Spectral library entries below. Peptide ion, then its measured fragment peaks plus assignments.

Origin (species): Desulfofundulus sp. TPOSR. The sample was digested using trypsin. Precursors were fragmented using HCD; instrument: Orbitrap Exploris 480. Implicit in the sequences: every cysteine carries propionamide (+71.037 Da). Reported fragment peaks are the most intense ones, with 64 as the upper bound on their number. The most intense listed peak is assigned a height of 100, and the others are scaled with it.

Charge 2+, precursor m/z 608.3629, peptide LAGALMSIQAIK
101.072 <4> (imm. Q)
120.081 <9>
129.067 <5> (int. AG)
129.103 <18> (y1-H2O)
130.087 <7> (y1-NH3)
136.076 <13>
147.113 <13> (y1)
157.134 <73> (a2)
173.129 <5>
175.120 <5>
183.114 <5>
185.129 <53> (b2)
193.098 <20>
200.104 <17> (int. QA)
201.125 <5>
211.146 <6>
221.094 <8>
242.151 <70> (b3)
254.151 <8>
260.197 <6> (y2)
268.168 <4>
285.135 <4>
285.194 <32> (a4)
313.188 <47> (b4)
329.183 <5> (int. SIQ)
331.236 <12> (y3)
334.141 <4>
381.252 <7>
398.277 <12> (a5)
400.222 <10> (int. SIQA)
426.275 <9> (b5)
442.271 <7> (y4-NH3)
444.232 <6>
459.294 <17> (y4)
460.226 <6> (int. MSIQ)
486.267 <4>
495.288 <7>
507.288 <6>
513.359 <6>
531.260 <8>
557.313 <5> (b6)
572.380 <13> (y5)
585.839 <17>
617.363 <15>
626.337 <5> (b7-H2O)
644.346 <10> (b7)
659.412 <62> (y6)
699.309 <15>
716.436 <14>
754.398 <5>
772.418 <9>
784.402 <5>
787.470 <11>
790.453 <100> (y7)
812.397 <8>
874.505 <27>
903.538 <65> (y8)
942.573 <8>
945.544 <13>
974.576 <12> (y9)
1016.577 <12>
1031.597 <81> (y10)
1102.632 <33> (y11)
1170.677 <13>
Estimated probability: 0.99